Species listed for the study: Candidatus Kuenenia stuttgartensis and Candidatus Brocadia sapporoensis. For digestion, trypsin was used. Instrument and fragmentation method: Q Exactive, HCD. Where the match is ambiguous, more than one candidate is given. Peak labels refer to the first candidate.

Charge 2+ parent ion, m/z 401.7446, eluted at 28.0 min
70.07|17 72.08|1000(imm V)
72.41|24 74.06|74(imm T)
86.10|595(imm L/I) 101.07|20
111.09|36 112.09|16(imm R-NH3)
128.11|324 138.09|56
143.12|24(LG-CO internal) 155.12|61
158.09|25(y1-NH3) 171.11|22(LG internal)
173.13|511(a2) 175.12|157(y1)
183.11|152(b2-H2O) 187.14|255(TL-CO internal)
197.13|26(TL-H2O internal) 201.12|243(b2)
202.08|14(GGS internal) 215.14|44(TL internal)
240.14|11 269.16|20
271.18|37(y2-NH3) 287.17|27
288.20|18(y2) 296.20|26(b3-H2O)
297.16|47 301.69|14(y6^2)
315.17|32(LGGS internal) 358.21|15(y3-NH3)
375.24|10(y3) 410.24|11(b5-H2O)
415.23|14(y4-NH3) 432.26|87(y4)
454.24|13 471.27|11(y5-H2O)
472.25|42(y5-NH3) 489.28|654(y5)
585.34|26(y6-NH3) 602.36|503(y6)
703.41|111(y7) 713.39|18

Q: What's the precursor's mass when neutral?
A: It comes to 801.475 Da, via (m/z − 1.00728) × 2.

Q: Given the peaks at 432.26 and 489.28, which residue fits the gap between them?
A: Peak-to-peak difference 57.02; matches glycine (G), residue mass 57.02.

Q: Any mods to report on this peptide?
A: No, none to report.

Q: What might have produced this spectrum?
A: VTLGGSIR (near certain)